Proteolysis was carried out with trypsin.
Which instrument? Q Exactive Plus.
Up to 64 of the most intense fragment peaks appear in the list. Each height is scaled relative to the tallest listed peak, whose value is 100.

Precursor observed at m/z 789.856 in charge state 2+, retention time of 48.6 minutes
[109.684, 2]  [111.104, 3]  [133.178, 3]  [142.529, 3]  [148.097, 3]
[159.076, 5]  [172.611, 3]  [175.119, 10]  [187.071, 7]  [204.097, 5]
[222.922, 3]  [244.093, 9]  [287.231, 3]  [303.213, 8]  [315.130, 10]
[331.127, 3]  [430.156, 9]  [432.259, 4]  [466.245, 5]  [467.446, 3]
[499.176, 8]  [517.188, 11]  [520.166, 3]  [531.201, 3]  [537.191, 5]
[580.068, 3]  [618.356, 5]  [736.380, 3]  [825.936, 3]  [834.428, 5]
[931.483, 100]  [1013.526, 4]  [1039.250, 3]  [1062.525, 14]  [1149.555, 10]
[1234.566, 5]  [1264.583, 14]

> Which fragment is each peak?
- 159.076: a2
- 175.119: y1
- 187.071: b2
- 244.093: int(QD)
- 303.213: y2
- 315.130: b3
- 331.127: int(QDS)
- 430.156: b4
- 432.259: y3
- 466.245: y8++
- 499.176: b5-H2O
- 517.188: b5
- 618.356: y5
- 834.428: y7
- 931.483: y8
- 1062.525: y9
- 1149.555: y10
- 1264.583: y11

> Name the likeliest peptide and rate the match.
DAQDSMPSESVEKR
Assignment confidence: 0.99

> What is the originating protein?
Ubiquitin carboxyl-terminal hydrolase 8 (UBP8, Q9C585), residues 36 to 49; the same sequence is also encoded elsewhere (other genes: 3).

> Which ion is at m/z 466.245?
The ion at m/z 466.245 is y8++, corresponding to the last 8 residues (PSESVEKR), charge 2+.

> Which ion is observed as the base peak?
m/z 931.483 = y8; the last 8 residues (PSESVEKR), charge 1+.

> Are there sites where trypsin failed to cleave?
1, namely after K13.